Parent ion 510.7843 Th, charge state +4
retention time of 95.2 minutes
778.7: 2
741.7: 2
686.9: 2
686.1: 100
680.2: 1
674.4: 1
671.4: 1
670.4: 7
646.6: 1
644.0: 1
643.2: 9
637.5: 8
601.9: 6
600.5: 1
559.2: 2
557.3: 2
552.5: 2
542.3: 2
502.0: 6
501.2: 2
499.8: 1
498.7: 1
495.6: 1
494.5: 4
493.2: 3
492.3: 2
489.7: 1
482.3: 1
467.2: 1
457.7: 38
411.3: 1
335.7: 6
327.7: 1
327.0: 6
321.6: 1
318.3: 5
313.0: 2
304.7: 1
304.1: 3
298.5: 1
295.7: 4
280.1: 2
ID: IKNEGQPAVDAWLETLKK
Estimated confidence: confident
Modified residues: none | Formula: C92H150N24O28 | Calculated mass: 2039.1051 Da | Precursor mass error: +1.4 ppm | Source protein: Oligopeptidase F (pepF, A0A0H3KGB8) | Neutral mass: 2039.108 Da | Residues whose order the peaks leave open: K2-Q6, D10-K18
Peak assignments: y9²⁺ (552.5); y10²⁺ (601.9); y11²⁺ (637.5); y12²⁺ (686.1); y12³⁺ (457.7); y17³⁺ (643.2); b6 (670.4); b6²⁺ (335.7); b6 M+1 (671.4)

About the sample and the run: Sampled organism(s): Staphylococcus aureus subsp. aureus str. Newman. Proteolysis was carried out with trypsin. Fragmentation: CID. The fragment scans are low resolution (about ±0.5 m/z).